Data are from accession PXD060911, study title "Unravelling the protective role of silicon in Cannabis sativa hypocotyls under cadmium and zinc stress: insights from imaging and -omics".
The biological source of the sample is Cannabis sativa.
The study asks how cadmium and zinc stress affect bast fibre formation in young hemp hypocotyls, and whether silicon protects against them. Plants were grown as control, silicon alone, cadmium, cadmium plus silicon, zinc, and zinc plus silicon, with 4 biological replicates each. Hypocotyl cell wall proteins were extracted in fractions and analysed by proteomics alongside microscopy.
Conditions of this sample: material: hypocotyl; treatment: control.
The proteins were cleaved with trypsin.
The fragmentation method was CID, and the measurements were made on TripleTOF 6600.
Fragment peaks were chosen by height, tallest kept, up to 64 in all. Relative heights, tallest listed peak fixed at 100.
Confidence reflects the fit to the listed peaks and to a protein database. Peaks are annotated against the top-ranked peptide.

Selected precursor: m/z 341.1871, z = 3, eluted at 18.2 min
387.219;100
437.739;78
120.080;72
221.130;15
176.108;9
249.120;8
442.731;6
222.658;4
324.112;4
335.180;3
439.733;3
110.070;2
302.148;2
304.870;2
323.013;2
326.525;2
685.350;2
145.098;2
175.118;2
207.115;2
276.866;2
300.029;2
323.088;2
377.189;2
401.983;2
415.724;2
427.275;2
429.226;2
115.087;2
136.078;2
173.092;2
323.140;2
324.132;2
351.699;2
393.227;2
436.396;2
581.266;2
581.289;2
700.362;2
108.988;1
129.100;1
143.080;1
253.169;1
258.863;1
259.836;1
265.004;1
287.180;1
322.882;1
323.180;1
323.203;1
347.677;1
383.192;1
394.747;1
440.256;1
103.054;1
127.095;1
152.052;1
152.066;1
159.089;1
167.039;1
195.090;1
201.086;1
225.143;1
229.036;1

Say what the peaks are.
120.080: imm. F, 145.098: int. TA-CO, 173.092: int. TA, 175.118: y1, 201.086: int. AE, 221.130: a2, 222.658: y3 2+, 249.120: b2, 287.180: y4 2+, 302.148: b3-H2O, 335.180: parent-H2O 3+, 351.699: y5 2+, 387.219: y6 2+, 427.275: y3-NH3, 429.226: y7-NH3 2+, 437.739: y7 2+, 685.350: y5-NH3

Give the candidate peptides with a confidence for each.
{"FTAEELRR": "near certain, 98%"}

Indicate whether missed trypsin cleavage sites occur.
The peptide has 1, after R7.